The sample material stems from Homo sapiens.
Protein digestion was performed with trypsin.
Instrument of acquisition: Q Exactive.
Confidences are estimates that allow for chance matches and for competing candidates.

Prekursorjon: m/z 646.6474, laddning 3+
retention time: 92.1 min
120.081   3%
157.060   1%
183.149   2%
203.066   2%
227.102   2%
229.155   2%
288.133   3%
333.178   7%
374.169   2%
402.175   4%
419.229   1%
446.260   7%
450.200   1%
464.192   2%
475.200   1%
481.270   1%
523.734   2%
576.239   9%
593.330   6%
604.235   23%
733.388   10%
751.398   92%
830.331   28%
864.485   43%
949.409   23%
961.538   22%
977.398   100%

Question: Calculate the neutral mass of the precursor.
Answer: Take the m/z, subtract 1.00728, multiply what remains by 3, and you get 1936.920 Da.

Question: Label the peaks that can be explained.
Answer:
333.178 → y3 +GEK
446.260 → y4 +I
593.330 → y5 +F
751.398 → y7 +GT
864.485 → y8 +L
961.538 → y9 +P
481.270 → y9(2+)
203.066 → b2 +SD
604.235 → b5 +TYH
830.331 → b7 +PE
977.398 → b8 +F
733.388 → y7-H2O
576.239 → a5
949.409 → a8
227.102 → internal-PE
374.169 → internal-PEF
402.175 → internal-TYH
419.229 → internal-LGTF
120.081 → F immonium

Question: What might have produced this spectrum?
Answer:
1. SDTYHPEFPLGTFIGEK, firm, 99%

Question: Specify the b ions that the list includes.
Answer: b2, b5, b7 and b8.

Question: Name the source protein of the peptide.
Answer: Collagen alpha-6(VI) chain (COL6A6, A6NMZ7), residues 1045 to 1061.

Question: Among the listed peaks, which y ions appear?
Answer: y3, y4, y5, y7, y8 and y9.